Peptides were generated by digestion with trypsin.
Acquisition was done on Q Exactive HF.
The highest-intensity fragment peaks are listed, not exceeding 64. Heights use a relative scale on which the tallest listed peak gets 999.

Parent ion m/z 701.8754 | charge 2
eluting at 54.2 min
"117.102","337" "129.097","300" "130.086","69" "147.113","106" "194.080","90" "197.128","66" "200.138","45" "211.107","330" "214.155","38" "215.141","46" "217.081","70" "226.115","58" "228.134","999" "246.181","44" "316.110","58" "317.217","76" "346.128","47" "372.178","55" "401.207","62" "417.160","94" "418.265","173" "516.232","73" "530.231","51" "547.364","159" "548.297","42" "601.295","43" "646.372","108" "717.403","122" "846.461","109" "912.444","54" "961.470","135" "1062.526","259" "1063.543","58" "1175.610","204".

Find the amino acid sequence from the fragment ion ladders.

Charge 2+ and m/z 701.8754 put the neutral mass of the precursor at 1401.736 Da.

For the y series, read from the C-terminus and start from water plus a proton (19.018):
y1 147.113: +128.095 = K
y2 246.181: +99.068 = V
y3 317.217: +71.036 = A
y4 418.265: +101.048 = T
y6 646.372: +228.107 = a mass that would fit D + L/I, or E + V, or M + P
y7 717.403: +71.031 = A
y8 846.461: +129.058 = E
y9 961.470: +115.009 = D
y10 1062.526: +101.056 = T
y11 1175.610: +113.084 = L/I
Remaining mass between the last y ion and MH+: 227.13 = a mass that would fit A + R, or L/I + N, or Q + V

So far the sequence reads <227.13>LTDEA<228.107>TAVK, with masses in place of the unread parts. Any L could be I.

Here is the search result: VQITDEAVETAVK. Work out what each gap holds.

227.13: VQ, 227.127 by calculation
228.107: VE, 228.111 by calculation
Whole peptide: calculated 1401.735 Da, measured 1401.736.

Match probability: 0.99
Ion assignments:
228.134  b2+
211.107  b2-NH3+
1062.526  y10+
1175.610  y11+
418.265  y4+
961.470  y9+
717.403  y7+
846.461  y8+
646.372  y6+
147.113  y1+
417.160  internal TDEA
317.217  y3+
217.081  internal TD
130.086  y1-NH3+
316.110  internal DEA
200.138  a2+
246.181  y2+